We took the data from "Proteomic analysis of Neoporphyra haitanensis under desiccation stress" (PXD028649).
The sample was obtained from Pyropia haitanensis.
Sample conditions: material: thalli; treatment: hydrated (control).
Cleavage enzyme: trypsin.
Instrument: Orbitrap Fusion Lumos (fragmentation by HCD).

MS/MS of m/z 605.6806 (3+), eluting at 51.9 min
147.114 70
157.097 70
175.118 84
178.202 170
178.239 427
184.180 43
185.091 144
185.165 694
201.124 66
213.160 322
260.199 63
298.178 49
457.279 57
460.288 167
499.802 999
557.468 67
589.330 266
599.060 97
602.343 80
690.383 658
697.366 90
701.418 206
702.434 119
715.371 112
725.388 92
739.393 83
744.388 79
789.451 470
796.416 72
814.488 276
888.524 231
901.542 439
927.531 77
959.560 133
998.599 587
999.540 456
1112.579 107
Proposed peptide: VIVGSEGTLAVVTEATLR (confidence 90%)
Modified residues: none
Elemental formula: C79H139N21O27
Mass error: +2.8 ppm
Intensity explained: 42%
Backbone bonds with an ion: 8 of 17
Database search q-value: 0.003
From protein: Uncharacterized protein (I4F81_003334, A0ACC3BRW8)
Position in protein: 809-826
Neutral mass: 1814.020 Da
Order taken from the database: V1-I2, V3-L9, A15-L17
Peak annotations: 157.10 (VG internal) | 175.12 (y1) | 185.17 (a2) | 201.12 (VT internal) | 213.16 (b2) | 460.29 (y4) | 589.33 (y5) | 690.38 (y6) | 715.37 (y14-NH3++) | 725.39 (b8-H2O) | 789.45 (y7) | 888.52 (y8) | 927.53 (b10) | 959.56 (y9)